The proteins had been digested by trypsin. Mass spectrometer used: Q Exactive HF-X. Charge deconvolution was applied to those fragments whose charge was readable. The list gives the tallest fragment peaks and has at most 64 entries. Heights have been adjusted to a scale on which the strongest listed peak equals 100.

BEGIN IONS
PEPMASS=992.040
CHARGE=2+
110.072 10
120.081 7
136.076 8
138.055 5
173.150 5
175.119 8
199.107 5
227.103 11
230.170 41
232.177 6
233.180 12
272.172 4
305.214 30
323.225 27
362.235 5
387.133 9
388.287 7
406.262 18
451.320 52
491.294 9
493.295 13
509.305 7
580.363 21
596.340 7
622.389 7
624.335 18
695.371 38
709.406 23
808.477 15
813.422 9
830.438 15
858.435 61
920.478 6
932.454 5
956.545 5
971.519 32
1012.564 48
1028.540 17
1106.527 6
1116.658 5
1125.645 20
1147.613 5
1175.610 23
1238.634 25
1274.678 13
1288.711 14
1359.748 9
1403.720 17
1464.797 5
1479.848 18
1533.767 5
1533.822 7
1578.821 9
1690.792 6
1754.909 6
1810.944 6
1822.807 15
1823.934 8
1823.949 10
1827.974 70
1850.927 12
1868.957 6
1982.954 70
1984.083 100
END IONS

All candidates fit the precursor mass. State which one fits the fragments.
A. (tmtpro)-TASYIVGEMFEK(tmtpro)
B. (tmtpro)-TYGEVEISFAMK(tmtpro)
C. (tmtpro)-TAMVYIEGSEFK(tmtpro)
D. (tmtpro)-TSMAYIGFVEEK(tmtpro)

Choice D, (tmtpro)-TSMAYIGFVEEK(tmtpro). In terms of matched b and y ions, the counts are 4 for A, 2 for B, 2 for C and 18 for D.

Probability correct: 0.99
Interpreted peaks: [(120.08, "imm. F"), (136.08, "imm. Y"), (305.21, "intact tag"), (406.26, "b1"), (451.32, "y1"), (493.30, "b2"), (580.36, "y2"), (596.34, "a3"), (624.34, "b3"), (695.37, "b4"), (709.41, "y3"), (808.48, "y4"), (830.44, "a5"), (858.44, "b5"), (971.52, "b6"), (1012.56, "y6"), (1028.54, "b7"), (1125.65, "y7"), (1147.61, "a8"), (1175.61, "b8"), (1274.68, "b9"), (1288.71, "y8"), (1359.75, "y9"), (1403.72, "b10")]